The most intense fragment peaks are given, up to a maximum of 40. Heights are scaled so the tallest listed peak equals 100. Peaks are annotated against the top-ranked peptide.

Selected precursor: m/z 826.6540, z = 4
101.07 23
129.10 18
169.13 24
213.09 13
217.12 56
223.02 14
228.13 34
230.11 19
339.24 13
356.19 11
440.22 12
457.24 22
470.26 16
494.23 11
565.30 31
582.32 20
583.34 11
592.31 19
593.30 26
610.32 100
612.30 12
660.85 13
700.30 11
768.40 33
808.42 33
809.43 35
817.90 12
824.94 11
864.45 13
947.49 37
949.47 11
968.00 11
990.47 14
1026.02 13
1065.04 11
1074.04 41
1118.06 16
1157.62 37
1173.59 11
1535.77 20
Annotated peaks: 947.49 y10 | 1157.62 y12 +PL | 1535.77 y16 | 768.40 y16++ | 824.94 y17++ +L | 968.00 y20++ +GTQ | 1074.04 y22++ +PD | 228.13 b2 +VQ | 356.19 b3 +Q | 457.24 b4 +T | 129.10 y1-H2O | 217.12 y2-NH3 | 1065.04 y22-H2O++ | 440.22 b4-NH3 | 230.11 internal-GTA | 612.30 internal-PDGTQL | 101.07 immonium Q
Candidate sequences:
#1 VQQTPDGSQQSPDGTQLPSGHPLPATSQGTASK with an M+1 precursor	strong
Molecular formula: C137H220N42O53 | Calculated monoisotopic mass: 3301.5811 Da | From protein: 5-aminolevulinate synthase, non-specific, mitochondrial (ALAS1, P13196) | Order taken from the database: V1-Q2, P5-S11, P12-D13, G14-Q16, P18-H21, P22-L23, P24-K33

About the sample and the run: This one is from Homo sapiens. Conditions of this sample: material: liver tissue; method: LC-MS/MS, Q Exactive HF. Digestion was done with trypsin. The peptide ions were fragmented by HCD.